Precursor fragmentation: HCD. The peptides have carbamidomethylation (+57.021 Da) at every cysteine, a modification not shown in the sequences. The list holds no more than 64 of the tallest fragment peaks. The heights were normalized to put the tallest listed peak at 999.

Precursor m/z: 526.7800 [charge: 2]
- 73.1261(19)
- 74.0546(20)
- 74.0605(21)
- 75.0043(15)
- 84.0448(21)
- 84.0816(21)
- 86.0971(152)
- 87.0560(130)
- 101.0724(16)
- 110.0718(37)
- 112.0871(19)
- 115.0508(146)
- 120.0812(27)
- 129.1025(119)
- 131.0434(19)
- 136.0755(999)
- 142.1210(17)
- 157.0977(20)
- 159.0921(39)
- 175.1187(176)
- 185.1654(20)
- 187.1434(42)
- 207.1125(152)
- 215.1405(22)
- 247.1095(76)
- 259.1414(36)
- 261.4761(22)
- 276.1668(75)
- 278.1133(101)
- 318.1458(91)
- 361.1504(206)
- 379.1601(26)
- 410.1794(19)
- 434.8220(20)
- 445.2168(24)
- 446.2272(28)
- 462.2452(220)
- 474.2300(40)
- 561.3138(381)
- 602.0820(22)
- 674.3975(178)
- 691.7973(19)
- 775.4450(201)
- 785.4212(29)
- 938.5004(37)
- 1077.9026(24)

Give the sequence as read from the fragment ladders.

A precursor at m/z 526.7800 with charge 2+ means a neutral mass of 1051.545 Da.

In the y series, reading runs from the C-terminus and begins at water plus a proton (19.018):
y1 175.1187: +156.1009 = R
y2 276.1668: +101.0481 = T
y3 462.2452: +186.0784 = W
y4 561.3138: +99.0686 = V
y5 674.3975: +113.0837 = L/I
y6 775.4450: +101.0475 = T
y7 938.5004: +163.0554 = Y
From the end of the y ladder to the whole peptide (MH+): 114.05 = a gap consistent with N, or G + G

b series, N-terminal end first, starting from the mass of a proton (1.007):
b? 115.0508: +114.0435 = a gap consistent with N, or G + G
b? 278.1133: +163.0625 = Y
b? 379.1601: +101.0468 = T

These steps get as far as <114.0435>YTLVWTR, leaving the gaps open. L is written for L/I.

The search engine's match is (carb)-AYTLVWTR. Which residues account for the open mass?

114.0435: (carb)-A, 114.043 by calculation
Calculated mass 1051.545 Da; observed 1051.545 Da.

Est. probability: 99%
Assignments: Imm-T at 74.0605, Imm-L/I at 86.0971, a1+ at 87.0560, Imm-R-NH3 at 112.0871, b1+ at 115.0508, Imm-Y at 136.0755, Imm-W at 159.0921, y1+ at 175.1187, int. TL-CO at 187.1434, int. TL at 215.1405, y2-NH3+ at 259.1414, y2+ at 276.1668, b2+ at 278.1133, b3-H2O+ at 361.1504, b3+ at 379.1601, y3-NH3+ at 445.2168, y3+ at 462.2452, b4-H2O+ at 474.2300, y4+ at 561.3138, y5+ at 674.3975, y6+ at 775.4450, y7+ at 938.5004